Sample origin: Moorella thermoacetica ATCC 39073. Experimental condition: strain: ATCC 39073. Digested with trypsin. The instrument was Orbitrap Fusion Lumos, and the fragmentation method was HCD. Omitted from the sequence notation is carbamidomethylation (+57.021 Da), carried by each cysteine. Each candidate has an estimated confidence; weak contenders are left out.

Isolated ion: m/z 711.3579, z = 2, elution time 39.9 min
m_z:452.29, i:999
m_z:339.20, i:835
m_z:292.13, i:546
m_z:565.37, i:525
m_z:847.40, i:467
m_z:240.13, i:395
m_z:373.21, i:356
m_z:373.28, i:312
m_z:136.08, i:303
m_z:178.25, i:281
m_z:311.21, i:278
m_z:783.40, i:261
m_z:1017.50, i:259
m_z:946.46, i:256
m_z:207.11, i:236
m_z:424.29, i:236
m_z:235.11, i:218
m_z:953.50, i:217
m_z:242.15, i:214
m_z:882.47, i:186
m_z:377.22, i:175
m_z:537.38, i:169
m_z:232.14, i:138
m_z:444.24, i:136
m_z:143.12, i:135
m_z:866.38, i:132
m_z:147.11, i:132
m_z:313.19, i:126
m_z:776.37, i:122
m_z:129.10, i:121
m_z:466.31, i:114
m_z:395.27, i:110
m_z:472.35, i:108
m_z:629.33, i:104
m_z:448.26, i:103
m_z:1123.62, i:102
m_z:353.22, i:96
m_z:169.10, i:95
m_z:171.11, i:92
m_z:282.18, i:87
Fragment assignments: 147.11: y(1) +K; 373.21: y(3) +PE; 444.24: y(4) +A; 629.33: y(6) +AN; 776.37: y(7) +M(+15.99); 847.40: y(8) +A; 946.46: y(9) +V; 1017.50: y(10) +A; 235.11: b(2) +YA; 292.13: b(3) +G; 129.10: y(1)-H2O; 783.40: y(8)-CH4SO; 882.47: y(9)-CH4SO; 207.11: a(2); 242.15: internal AGL; 313.19: internal AGLA; 136.08: imm(Y)
Best match: YAGLAVAM(+15.99)ANAPEK, near certain, 99%
Modified residues: oxidation on M8
Formula: C62H100N16O20S
Matched intensity: 41%
Stretches of unproven order: Y1-A2, A9-N10, P12-E13